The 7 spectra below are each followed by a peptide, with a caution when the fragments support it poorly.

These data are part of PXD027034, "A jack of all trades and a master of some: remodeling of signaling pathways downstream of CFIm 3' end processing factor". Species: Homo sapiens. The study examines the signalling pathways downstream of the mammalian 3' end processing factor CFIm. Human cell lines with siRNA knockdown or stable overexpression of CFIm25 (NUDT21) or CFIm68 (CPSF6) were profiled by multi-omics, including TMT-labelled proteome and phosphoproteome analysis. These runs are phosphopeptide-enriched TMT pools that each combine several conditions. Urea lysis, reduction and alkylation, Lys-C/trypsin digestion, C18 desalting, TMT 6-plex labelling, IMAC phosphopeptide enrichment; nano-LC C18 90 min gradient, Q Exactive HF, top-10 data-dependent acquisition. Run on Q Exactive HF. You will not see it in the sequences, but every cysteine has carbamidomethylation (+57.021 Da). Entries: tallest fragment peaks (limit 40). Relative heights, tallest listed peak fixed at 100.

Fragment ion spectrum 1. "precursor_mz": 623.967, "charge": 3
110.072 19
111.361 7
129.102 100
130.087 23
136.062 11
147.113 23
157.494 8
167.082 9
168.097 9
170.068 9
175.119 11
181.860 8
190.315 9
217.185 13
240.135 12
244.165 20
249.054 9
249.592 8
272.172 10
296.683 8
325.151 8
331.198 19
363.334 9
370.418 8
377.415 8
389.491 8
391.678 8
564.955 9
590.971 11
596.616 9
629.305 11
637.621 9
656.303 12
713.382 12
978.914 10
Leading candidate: unidentified

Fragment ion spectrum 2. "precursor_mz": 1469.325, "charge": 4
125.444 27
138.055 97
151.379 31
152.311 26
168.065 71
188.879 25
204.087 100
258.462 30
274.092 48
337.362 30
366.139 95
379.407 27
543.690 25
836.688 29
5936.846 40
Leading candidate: unknown

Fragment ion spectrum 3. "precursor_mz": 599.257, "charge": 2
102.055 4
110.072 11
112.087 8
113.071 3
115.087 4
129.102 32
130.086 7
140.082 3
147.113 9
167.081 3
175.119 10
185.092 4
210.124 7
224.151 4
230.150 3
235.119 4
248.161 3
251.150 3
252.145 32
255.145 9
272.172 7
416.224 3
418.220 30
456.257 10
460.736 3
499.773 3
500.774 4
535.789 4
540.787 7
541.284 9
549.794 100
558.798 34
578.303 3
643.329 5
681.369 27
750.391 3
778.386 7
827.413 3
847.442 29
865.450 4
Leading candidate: unassigned

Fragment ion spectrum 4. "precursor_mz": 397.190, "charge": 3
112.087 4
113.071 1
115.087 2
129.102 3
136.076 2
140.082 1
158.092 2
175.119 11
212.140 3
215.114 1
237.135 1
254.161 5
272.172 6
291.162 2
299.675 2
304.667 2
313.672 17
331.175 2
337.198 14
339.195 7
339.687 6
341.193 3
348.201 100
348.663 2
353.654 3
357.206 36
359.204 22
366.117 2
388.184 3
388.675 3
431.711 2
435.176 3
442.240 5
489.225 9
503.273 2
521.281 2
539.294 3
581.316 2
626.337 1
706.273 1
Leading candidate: no reliable match

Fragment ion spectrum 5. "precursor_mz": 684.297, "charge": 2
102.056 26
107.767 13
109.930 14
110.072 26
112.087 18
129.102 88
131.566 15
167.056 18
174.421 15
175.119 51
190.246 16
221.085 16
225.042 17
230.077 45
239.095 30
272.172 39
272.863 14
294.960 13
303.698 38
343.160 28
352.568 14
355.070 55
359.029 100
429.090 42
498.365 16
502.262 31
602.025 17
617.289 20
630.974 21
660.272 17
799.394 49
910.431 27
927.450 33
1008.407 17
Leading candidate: NDLQDTEIS(+79.97)PR
P(correct): 75%
Competing matches: NDLQDT(+79.97)EISPR, probability 25%
Localization is not certain.
Peaks accounted for, assuming the first:
102.056 26 = immonium E
107.767 13 = ?
109.930 14 = ?
110.072 26 = ?
112.087 18 = immonium R-17
129.102 88 = ?
131.566 15 = ?
167.056 18 = ?
174.421 15 = ?
175.119 51 = y(1)
190.246 16 = ?
221.085 16 = ?
225.042 17 = ?
230.077 45 = b(2)
239.095 30 = ?
272.172 39 = y(2)
272.863 14 = ?
294.960 13 = ?
303.698 38 = ?
343.160 28 = b(3)
352.568 14 = ?
355.070 55 = ?
359.029 100 = ?
429.090 42 = ?
498.365 16 = ?
502.262 31 = ?
602.025 17 = ?
617.289 20 = ?
630.974 21 = ?
660.272 17 = ?
799.394 49 = y(7)-98
910.431 27 = ?
927.450 33 = y(8)-98
1008.407 17 = y(8)-17

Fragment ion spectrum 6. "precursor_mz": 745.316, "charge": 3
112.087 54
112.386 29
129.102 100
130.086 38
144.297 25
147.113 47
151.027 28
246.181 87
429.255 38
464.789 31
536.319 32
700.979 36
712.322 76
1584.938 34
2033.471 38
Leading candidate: unassigned

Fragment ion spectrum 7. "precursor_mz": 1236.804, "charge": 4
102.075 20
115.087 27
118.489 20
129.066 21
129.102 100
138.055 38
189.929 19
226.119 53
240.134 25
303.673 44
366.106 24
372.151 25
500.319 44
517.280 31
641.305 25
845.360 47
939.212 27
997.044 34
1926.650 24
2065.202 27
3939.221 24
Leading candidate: none found